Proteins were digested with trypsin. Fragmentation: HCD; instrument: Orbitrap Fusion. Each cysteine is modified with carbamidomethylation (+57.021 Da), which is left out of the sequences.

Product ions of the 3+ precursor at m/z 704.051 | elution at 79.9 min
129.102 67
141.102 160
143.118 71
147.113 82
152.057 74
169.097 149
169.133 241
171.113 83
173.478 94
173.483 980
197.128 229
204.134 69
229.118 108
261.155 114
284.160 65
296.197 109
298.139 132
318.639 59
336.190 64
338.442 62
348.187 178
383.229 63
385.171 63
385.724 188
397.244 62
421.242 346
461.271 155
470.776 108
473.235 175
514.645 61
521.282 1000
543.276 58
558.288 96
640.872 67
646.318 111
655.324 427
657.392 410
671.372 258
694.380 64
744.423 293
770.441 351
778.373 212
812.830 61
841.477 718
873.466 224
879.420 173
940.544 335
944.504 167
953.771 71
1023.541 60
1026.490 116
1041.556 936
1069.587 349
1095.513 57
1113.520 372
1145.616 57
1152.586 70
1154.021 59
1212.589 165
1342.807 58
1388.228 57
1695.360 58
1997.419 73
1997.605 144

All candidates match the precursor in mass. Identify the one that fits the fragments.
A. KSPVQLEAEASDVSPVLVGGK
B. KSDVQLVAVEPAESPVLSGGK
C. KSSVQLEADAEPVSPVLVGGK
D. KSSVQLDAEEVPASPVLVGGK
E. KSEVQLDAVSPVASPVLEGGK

Answer: B (KSDVQLVAVEPAESPVLSGGK).

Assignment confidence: almost certain
Fragment assignments:
y1: 147.113
y2: 204.134
y3: 261.155
y4: 348.187
y5: 461.271
y7: 657.392
y8: 744.423
y9: 873.466
y10: 944.504
y11: 1041.556
y11^2+: 521.282
b5: 558.288
b6: 671.372
b6^2+: 336.190
b7: 770.441
b7^2+: 385.724
b8: 841.477
b8^2+: 421.242
b9: 940.544
b9^2+: 470.776
b10: 1069.587
y1-H2O: 129.102
y11-H2O: 1023.541
y12-H2O: 1152.586
int. PA-CO: 141.102
int. VA-CO: 143.118
int. PA: 169.097
int. PV-CO: 169.133
int. VA: 171.113
int. PV: 197.128
int. VE: 229.118
int. SPV: 284.160
int. EPA: 298.139
int. PAES: 385.171
int. SPVL: 397.244